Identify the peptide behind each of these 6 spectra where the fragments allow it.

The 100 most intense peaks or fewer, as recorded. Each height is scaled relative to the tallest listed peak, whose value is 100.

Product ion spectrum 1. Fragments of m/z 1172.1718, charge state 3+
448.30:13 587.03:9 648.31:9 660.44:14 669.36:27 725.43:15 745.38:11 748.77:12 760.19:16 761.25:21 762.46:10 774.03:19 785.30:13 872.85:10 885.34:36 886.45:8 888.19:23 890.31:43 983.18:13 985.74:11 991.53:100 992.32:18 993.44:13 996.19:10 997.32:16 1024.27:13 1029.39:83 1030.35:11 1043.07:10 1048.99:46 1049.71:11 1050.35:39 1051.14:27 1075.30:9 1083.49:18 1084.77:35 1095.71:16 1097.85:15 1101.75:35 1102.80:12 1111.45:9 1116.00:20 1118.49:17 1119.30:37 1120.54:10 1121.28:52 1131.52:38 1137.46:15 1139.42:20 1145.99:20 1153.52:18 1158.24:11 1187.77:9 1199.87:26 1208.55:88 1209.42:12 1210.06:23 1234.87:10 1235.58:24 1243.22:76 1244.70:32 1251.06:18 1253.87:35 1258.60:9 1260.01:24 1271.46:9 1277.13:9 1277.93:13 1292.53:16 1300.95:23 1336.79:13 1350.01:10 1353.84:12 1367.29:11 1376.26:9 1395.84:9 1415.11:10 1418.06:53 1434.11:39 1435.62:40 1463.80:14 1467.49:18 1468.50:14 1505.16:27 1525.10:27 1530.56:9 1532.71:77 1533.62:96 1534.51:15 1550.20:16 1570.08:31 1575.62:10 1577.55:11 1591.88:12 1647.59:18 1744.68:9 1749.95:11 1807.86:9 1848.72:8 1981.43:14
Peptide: [+229.1629]-DNEGDGLVDC[+57.0215]LDPDC[+57.0215]C[+57.0215]LQSAC[+57.0215]QNSLLC[+57.0215]R via the M+1 peak
Confidence in the match: 0.99
Peak annotations:
m/z 448.30: y3
m/z 648.31: y5
m/z 725.43: y12++
m/z 760.19: b5
m/z 872.85: b14++
m/z 885.34: y14++
m/z 890.31: y7
m/z 991.53: y16++
m/z 1029.39: b8
m/z 1030.35: b8 isotope
m/z 1048.99: y17++
m/z 1050.35: y8
m/z 1121.28: y9
m/z 1153.52: b18++
m/z 1208.55: y10
m/z 1209.42: y10 isotope
m/z 1243.22: y20++
m/z 1292.53: y21++
m/z 1463.80: y25++
m/z 1532.71: b12
m/z 1533.62: b25++
m/z 1744.68: b14

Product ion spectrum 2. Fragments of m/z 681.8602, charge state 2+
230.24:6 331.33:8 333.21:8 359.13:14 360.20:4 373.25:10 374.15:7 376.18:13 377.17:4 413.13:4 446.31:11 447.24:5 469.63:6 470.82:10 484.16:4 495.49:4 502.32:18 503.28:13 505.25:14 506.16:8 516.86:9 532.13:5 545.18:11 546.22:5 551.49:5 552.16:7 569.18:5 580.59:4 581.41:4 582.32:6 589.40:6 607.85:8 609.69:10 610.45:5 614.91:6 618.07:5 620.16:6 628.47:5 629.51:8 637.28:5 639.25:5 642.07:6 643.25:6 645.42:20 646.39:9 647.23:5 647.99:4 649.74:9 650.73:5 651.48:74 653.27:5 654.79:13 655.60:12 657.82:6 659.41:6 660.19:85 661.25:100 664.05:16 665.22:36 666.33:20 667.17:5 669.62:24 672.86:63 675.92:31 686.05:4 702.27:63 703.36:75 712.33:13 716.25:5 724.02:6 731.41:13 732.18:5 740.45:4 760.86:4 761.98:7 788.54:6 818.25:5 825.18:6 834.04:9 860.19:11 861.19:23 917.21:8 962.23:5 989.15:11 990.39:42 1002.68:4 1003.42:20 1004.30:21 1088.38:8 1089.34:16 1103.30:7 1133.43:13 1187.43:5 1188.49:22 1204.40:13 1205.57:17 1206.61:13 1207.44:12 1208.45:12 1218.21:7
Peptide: [+229.1629]-ESVDAEEVVR via the M+1 peak
Confidence in the match: 0.99
Peak annotations:
m/z 359.13: b1
m/z 360.20: b1 isotope
m/z 373.25: y3
m/z 446.31: b2
m/z 447.24: b2 isotope
m/z 484.16: y4-H2O
m/z 502.32: y4 or y9++
m/z 545.18: b3
m/z 546.22: b3 isotope
m/z 660.19: b4
m/z 702.27: y6
m/z 703.36: a5
m/z 731.41: b5
m/z 1003.42: y9
m/z 1088.38: b8
m/z 1187.43: b9

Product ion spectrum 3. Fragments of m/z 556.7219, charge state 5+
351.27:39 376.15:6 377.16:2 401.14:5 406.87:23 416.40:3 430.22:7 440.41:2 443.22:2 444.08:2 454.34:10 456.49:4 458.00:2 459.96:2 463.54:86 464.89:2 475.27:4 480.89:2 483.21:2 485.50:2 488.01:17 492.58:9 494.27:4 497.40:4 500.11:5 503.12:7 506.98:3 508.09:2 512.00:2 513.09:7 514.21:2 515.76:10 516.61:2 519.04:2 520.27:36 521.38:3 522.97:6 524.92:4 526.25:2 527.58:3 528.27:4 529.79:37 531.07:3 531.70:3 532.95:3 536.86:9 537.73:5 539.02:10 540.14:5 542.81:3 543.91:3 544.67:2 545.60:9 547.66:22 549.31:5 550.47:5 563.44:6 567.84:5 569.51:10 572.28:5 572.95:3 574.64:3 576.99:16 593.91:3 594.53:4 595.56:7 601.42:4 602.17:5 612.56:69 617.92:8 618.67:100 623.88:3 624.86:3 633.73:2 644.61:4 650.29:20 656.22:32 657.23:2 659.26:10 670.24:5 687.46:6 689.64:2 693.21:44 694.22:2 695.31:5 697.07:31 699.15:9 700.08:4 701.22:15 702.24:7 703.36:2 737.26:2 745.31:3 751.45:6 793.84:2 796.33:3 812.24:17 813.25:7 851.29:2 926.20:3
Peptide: [+229.1629]-ILGADLIFAC[+57.0215]GETEK[+229.1629]PEVK[+229.1629] via the M+2 peak
Confidence in the match: 0.99
Peak annotations:
m/z 351.27: y4++
m/z 376.15: y1
m/z 377.16: y1 isotope
m/z 513.09: b3
m/z 514.21: b3 isotope
m/z 529.79: y5++
m/z 536.86: b8++
m/z 545.60: y10+++
m/z 569.51: y11+++
m/z 656.22: y13+++
m/z 699.15: b5
m/z 700.08: b5 isotope
m/z 701.22: y4
m/z 702.24: y4 isotope
m/z 812.24: b6
m/z 813.25: b6 isotope

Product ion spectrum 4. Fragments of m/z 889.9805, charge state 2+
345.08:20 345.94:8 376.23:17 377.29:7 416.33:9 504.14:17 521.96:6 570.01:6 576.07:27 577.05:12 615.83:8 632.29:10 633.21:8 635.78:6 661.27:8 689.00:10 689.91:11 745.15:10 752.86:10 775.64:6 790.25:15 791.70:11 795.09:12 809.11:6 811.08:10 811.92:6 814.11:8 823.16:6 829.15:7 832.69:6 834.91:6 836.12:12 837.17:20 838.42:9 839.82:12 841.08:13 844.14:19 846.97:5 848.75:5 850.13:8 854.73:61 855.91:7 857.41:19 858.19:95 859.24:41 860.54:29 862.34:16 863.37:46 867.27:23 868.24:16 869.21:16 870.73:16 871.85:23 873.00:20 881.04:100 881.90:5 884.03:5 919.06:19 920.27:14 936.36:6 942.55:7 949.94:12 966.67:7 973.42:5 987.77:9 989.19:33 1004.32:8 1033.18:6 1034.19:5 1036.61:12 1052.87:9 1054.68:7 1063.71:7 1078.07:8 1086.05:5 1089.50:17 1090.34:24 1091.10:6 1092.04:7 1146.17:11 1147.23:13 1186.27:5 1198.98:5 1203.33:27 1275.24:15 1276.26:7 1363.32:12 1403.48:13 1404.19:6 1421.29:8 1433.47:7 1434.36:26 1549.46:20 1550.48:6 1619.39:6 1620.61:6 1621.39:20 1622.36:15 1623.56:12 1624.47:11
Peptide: [+229.1629]-DAC[+57.0215]ITENLQQK[+229.1629] via the M+1 peak
Confidence in the match: 0.60
Next best: [+229.1629]-DAC[+57.0215]ITEN[+0.9840]LQQK[+229.1629] (0.35)
The 1 Da shift has two readings: isotope or deamidation.
Peak annotations for the leading candidate:
m/z 345.08: b1
m/z 376.23: y1
m/z 504.14: y2
m/z 576.07: b3
m/z 577.05: b3 isotope
m/z 632.29: y3
m/z 661.27: a4
m/z 689.00: b4
m/z 745.15: y4
m/z 790.25: b5
m/z 1033.18: b7
m/z 1034.19: b7 isotope
m/z 1089.50: y7
m/z 1433.47: y10

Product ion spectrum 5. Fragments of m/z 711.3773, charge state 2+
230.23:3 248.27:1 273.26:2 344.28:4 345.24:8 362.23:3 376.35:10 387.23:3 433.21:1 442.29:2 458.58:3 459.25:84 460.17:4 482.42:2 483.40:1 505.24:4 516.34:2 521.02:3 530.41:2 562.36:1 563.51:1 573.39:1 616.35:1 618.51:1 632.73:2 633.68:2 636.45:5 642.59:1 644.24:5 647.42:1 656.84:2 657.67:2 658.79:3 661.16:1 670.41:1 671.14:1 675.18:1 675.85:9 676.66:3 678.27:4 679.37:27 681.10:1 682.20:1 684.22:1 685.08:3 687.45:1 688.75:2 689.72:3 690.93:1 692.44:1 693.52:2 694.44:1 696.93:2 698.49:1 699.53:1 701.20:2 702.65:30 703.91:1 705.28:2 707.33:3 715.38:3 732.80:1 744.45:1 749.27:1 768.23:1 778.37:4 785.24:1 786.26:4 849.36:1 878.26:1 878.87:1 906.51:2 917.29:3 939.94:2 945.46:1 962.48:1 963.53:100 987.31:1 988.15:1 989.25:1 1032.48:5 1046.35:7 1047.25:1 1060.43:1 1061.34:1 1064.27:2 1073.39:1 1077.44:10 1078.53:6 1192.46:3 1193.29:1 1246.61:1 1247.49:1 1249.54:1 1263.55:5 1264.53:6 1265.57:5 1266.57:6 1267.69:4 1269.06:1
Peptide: [+229.1629]-NN[+0.9840]GGAAAMEK[+229.1629]
Confidence in the match: 0.98
Peak annotations:
m/z 344.28: b1
m/z 376.35: y1
m/z 459.25: b2
m/z 460.17: b2 isotope
m/z 505.24: y2
m/z 636.45: y3
m/z 644.24: b5
m/z 702.65: precursor-H2O++
m/z 707.33: y4
m/z 715.38: b6
m/z 778.37: y5
m/z 786.26: b7
m/z 917.29: b8
m/z 963.53: y8
m/z 1046.35: b9
m/z 1047.25: b9 isotope

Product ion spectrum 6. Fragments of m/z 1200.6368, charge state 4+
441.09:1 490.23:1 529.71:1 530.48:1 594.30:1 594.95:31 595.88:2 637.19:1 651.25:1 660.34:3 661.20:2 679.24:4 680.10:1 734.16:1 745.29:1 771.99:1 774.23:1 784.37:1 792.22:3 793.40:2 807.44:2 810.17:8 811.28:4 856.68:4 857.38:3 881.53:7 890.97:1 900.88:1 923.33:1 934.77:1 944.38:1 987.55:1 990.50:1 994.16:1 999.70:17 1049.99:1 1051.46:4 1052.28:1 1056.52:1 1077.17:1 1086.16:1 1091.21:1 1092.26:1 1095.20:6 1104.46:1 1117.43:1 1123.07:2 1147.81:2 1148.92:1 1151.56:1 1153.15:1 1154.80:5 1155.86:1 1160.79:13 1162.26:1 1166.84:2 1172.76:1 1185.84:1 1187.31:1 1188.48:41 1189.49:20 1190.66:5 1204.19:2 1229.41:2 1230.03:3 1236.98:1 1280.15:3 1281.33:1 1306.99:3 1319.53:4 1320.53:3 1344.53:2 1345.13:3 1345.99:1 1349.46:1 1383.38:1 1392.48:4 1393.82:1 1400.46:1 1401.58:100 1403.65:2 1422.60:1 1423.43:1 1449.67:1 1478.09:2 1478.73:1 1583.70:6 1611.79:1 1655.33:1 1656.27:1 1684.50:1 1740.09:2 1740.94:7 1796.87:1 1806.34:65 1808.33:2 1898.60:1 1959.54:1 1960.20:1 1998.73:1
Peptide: [+229.1629]-SQQQK[+229.1629]PEEEAVSSSQSPTATEIPGPLGSGLMPPLPFFNK[+229.1629] via the M+1 peak
Confidence in the match: 0.85
Peak annotations:
m/z 594.95: y8++
m/z 660.34: y9++
m/z 807.44: b10++
m/z 856.68: b11++
m/z 881.53: y5
m/z 999.70: y17++
m/z 1051.46: b15++
m/z 1095.20: b16++
m/z 1160.79: b30+++
m/z 1188.48: y8
m/z 1189.49: y8 isotope
m/z 1230.03: b19++
m/z 1280.15: b20++
m/z 1319.53: y9
m/z 1320.53: y9 isotope
m/z 1344.53: b21++
m/z 1401.58: b22++
m/z 1806.34: b31++

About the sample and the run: The material is from Mus musculus. The peptides result from digestion with trypsin. The data were collected using CID fragmentation. Fragments were measured at unit resolution, so match them within 0.5 m/z.